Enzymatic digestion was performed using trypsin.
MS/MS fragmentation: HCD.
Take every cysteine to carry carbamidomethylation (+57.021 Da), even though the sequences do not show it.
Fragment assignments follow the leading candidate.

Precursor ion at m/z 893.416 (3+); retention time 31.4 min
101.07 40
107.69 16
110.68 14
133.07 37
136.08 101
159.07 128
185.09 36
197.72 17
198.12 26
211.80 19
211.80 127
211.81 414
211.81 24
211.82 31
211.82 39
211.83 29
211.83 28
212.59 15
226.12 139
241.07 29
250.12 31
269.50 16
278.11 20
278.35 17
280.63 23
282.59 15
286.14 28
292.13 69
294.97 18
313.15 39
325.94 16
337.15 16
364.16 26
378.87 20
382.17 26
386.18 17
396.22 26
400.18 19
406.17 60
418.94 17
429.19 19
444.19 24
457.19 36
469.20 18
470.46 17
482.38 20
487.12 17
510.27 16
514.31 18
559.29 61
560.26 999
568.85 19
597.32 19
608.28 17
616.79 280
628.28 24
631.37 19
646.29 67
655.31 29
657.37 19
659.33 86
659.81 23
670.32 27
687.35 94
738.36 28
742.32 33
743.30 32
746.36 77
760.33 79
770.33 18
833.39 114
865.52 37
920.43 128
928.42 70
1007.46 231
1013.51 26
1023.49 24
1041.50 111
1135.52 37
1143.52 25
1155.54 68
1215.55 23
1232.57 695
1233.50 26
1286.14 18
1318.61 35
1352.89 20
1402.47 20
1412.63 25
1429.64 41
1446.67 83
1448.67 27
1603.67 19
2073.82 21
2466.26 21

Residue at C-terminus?
That is arginine (R).

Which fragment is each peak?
{"immonium Q": 101.07, "immonium Y": 136.08, "b2-H2O": 185.09, "internal-QP-CO": 198.12, "internal-QP": 226.12, "internal-NY-CO": 250.12, "internal-NY": 278.11, "y4 2+": 280.63, "b3-H2O": 286.14, "internal-YQ": 292.13, "internal-TPN": 313.15, "internal-NPAI": 396.22, "internal-PQSS": 400.18, "internal-NYQ": 406.17, "internal-TPNM": 444.19, "internal-PNMN": 457.19, "internal-PAINY": 559.29, "y4": 560.26, "y11 2+": 616.79, "b6-H2O": 628.28, "b6": 646.29, "y5": 659.33, "internal-PAINYQ": 687.35, "b7-H2O": 742.32, "b7-NH3": 743.30, "y6": 746.36, "b7": 760.33, "y7": 833.39, "y8": 920.43, "b9": 928.42, "y9": 1007.46, "a10": 1013.51, "b10-H2O": 1023.49, "b10": 1041.50, "y10": 1135.52, "b11": 1155.54, "y11-NH3": 1215.55, "y11": 1232.57, "b12": 1318.61, "b13-NH3": 1429.64, "b13": 1446.67}

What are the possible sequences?
TTTPNMNPAINYQPQSSSSVPCQR - 0.99

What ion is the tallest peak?
The signal at m/z 560.26 is annotated y4: the last 4 residues (PCQR), charge 1+.